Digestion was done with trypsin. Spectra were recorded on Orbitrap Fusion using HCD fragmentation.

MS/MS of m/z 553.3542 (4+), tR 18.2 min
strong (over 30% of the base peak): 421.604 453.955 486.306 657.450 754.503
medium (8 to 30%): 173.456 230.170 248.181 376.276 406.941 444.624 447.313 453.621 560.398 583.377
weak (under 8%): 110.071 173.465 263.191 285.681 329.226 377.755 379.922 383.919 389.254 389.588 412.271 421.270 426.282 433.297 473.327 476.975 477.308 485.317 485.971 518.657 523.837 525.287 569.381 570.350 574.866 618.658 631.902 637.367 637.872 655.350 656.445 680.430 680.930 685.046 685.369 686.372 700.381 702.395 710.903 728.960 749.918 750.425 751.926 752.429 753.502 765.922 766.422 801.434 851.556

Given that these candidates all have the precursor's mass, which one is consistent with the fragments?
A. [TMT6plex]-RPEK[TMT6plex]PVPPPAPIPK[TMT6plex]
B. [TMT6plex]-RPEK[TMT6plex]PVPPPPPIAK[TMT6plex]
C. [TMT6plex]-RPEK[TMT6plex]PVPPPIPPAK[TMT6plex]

Candidate B. Count of matched b and y ions: 15 for A, 19 for B and 15 for C.

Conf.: 0.99
Ions assigned: {"453.955": "b8^3", "421.604": "b7^3", "657.450": "y4", "486.306": "b9^3", "754.503": "y5", "447.313": "y2", "583.377": "b6^2", "376.276": "y1", "560.398": "y3", "230.170": "cleaved tag", "518.657": "b10^3", "377.755": "y5^2", "631.902": "b7^2", "851.556": "y6", "389.588": "b6^3 M+1", "389.254": "b6^3", "426.282": "y6^2", "680.930": "b8^2 M+1", "728.960": "b9^2", "680.430": "b8^2", "329.226": "y4^2", "574.866": "b6-NH3^2", "485.317": "b4^2"}